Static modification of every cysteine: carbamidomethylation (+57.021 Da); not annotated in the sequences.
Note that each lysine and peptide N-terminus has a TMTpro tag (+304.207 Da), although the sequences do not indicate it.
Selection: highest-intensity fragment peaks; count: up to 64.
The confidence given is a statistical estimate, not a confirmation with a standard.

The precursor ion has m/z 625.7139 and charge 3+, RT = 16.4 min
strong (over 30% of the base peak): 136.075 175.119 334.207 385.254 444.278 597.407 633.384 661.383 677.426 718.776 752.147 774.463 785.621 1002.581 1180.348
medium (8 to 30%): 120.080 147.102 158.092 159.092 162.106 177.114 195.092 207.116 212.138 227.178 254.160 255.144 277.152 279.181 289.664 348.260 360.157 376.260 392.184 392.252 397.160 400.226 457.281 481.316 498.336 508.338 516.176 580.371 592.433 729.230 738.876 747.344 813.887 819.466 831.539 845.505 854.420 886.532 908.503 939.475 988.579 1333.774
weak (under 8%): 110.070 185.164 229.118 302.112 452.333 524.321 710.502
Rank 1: AEGVLLDYLVLLPR - secure, 99%
Modified residues: only the fixed ones
Elemental formula: C82[13C]7H148N18[15N]2O23
Calculated mass: 1874.1202 Da
Error: -0.2 ppm
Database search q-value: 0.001
Protein's organism: Homo sapiens
Residues whose order the peaks leave open: A1-V4, L12-P13
Assignments: 136.075 imm Y | 158.092 y1-NH3 | 175.119 y1 | 254.160 y2-H2O | 255.144 y2-NH3 | 348.260 a1 | 385.254 y3 | 481.316 y4-NH3 | 498.336 y4 | 580.371 y5-NH3 | 597.407 y5 | 633.384 a4 | 661.383 b4 | 710.502 y6 | 774.463 b5 | 988.579 y8 | 1002.581 b7

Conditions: Taxonomy: Homo sapiens. Sample details: run type: fraction series; material: spinal cord tissue; extract: high-pH reversed-phase peptide fraction; fraction: 23. Peptides were produced with trypsin as the protease. How were the spectra acquired? On Orbitrap Astral, using HCD.